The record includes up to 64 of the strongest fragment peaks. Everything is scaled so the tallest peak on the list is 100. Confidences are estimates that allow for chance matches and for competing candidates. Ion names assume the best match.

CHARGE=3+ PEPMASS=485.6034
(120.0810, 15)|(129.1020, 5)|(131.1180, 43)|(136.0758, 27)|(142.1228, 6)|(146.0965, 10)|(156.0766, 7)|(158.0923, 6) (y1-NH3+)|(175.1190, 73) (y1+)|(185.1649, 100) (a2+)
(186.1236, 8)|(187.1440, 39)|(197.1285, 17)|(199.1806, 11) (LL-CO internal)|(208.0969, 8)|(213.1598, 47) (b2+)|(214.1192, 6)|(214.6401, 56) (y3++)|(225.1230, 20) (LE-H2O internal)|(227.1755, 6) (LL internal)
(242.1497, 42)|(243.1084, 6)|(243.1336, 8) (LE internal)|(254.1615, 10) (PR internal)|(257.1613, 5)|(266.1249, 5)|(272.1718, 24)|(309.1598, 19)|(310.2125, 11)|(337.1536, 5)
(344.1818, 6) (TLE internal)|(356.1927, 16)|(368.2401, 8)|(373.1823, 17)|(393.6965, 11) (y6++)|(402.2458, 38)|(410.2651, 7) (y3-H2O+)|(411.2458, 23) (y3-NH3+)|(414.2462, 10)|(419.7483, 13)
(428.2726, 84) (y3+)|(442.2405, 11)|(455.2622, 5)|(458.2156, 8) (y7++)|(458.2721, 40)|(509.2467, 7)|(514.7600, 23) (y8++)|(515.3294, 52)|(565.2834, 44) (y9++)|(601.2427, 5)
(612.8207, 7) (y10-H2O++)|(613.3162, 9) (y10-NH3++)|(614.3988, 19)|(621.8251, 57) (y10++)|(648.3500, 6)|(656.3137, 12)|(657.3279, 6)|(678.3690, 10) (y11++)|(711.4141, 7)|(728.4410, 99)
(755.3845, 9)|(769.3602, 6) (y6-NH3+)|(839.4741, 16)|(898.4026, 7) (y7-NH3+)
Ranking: {"VLLTLEENDPRR": 0.99}
Modifications: none | Formula: C62H107N19O21 | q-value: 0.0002 | Protein match: 40S ribosomal protein S9 (PTSG_03714, F2U6D5) | Protein positions: 64-75 | Residues whose order the peaks leave open: E7-D9, P10-R11

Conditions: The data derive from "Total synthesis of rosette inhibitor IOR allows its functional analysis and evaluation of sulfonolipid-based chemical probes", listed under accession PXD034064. Proteolysis was carried out with trypsin.